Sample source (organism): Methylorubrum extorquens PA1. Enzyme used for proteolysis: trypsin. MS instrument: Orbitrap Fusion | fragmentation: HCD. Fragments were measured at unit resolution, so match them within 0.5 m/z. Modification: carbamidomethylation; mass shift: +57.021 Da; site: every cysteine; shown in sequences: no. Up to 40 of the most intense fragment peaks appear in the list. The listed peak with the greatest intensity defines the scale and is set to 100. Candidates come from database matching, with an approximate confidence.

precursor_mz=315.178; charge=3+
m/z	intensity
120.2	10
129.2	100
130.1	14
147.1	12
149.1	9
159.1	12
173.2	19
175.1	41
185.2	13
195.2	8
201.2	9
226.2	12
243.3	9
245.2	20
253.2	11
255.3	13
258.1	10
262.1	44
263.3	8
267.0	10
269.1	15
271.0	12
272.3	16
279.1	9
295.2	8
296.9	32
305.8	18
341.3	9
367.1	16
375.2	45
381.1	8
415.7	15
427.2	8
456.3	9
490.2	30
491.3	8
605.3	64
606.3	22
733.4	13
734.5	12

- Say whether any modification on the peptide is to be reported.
  No modification to report.

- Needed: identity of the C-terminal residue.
  Residue: arginine (R).

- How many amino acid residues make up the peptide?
  A total of 8 residues.

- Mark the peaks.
  175.1 y1
262.1 y2
367.1 y6++
375.2 y3
415.7 y7++
490.2 y4
491.3 y4 isotope
605.3 y5
606.3 y5 isotope
733.4 y6

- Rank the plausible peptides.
  LPKDDISR - very strong

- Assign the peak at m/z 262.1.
  m/z 262.1 represents y2, namely the last 2 residues (SR), charge 1+.

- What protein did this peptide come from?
  Putative fatty acid synthase multidomain protein (RkpA-like wcbR-like) (TK0001_4078, A0A2N9ATX9), residues 2386 to 2393; the same sequence is also encoded elsewhere (other genes: 1).

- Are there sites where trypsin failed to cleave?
  Yes: after K3 (1 in all).

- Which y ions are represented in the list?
  y1, y2, y3, y4, y5, y6 and y7.